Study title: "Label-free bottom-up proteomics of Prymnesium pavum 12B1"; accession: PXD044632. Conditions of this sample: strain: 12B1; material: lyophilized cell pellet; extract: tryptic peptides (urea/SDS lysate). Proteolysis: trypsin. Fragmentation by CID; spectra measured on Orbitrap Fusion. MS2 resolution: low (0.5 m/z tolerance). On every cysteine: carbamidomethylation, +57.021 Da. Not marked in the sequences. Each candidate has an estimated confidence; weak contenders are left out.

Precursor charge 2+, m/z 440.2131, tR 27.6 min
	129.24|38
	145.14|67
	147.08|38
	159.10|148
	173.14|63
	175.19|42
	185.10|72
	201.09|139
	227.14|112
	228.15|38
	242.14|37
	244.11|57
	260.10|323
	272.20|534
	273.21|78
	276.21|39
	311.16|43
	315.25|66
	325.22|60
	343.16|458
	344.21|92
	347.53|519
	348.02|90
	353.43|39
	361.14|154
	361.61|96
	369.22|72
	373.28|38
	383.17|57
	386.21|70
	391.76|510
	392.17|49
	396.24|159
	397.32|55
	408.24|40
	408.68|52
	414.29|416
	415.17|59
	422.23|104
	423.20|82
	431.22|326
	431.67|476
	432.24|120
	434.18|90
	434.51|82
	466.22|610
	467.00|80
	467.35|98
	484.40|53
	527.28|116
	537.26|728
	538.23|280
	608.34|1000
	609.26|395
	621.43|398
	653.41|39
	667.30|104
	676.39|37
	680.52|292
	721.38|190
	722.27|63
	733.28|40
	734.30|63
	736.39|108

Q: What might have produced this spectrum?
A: TGLAAGM[+15.9949]DK, 0.99

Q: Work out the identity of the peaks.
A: y6 (608.34), y5 (537.26), y4 (466.22), b3 (272.20), b4 (343.16), b5 (414.29), y6 M+1 (609.26), prec-H2O++ (431.22), y5 M+1 (538.23), y7 (721.38), b5-H2O (396.24), y7++ (361.14), b2 (159.10), a4 (315.25), y7 M+1 (722.27), b4-H2O (325.22), b5 M+1 (415.17), b5-H2O M+1 (397.32), y3-NH3 (392.17), b8 (733.28), y1 (147.08)

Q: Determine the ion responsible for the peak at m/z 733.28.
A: The ion b8 accounts for m/z 733.28: the first 8 residues (TGLAAGMD), charge 1+.